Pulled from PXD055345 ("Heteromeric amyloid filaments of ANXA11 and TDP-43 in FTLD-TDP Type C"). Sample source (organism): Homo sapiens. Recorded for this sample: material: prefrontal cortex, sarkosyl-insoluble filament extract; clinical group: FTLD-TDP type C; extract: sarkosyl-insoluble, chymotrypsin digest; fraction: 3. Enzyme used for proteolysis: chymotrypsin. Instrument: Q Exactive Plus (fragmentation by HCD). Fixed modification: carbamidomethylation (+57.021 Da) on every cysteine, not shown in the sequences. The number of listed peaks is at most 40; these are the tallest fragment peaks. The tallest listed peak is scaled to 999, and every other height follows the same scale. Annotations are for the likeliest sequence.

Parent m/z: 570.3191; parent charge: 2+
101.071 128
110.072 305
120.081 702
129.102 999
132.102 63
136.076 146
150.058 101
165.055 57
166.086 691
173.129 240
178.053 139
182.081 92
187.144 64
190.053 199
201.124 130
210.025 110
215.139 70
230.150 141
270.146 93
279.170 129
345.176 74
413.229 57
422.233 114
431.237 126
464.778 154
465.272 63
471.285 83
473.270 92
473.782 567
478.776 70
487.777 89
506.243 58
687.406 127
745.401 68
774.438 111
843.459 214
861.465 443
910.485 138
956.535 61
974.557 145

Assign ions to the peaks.
166.086 → y1
279.170 → y2
910.485 → y8
230.150 → b2
345.176 → b3
473.270 → b4
687.406 → b6
774.438 → b7
861.465 → b8
431.237 → b8^2+
974.557 → b9
487.777 → b9^2+
843.459 → b8-18
422.233 → b8-18^2+
956.535 → b9-18
478.776 → b9-18^2+
173.129 → int. LS-28
187.144 → int. TL-28
201.124 → int. LS
215.139 → int. TL
120.081 → immonium F

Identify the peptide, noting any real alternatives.
1. TKDKTLSSIF (almost certain)

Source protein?
ATP synthase mitochondrial F1 complex assembly factor 1 (ATPAF1, Q5TC12), residues 139 to 148.